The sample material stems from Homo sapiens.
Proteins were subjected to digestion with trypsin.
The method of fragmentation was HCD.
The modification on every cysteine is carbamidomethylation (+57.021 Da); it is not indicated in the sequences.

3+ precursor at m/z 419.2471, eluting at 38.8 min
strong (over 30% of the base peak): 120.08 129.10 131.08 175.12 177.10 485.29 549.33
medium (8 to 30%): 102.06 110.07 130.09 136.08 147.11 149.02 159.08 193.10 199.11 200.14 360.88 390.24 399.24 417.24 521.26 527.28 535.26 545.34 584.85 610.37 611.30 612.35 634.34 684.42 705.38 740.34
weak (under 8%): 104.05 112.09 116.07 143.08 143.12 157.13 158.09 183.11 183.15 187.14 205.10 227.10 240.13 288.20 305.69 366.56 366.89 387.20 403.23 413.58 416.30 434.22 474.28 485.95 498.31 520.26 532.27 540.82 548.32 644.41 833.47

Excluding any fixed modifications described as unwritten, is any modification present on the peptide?
Nope.

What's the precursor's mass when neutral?
Taking the proton mass 1.00728 off the m/z and then multiplying by 3 gives 1254.719 Da.

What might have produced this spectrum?
SAKERPIWLR (very high, 99%)

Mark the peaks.
imm(E) 102.06; imm(R-NH3) 112.09; a2 131.08; y1-NH3 158.09; b2 159.08; y1 175.12; y2 288.20; y8+++ 366.56; y8+++ isotope 366.89; y9+++ 390.24; y3 474.28; y7++ 485.29; y8-NH3++ 540.82; y8++ 549.33; y9++ 584.85; y5 684.42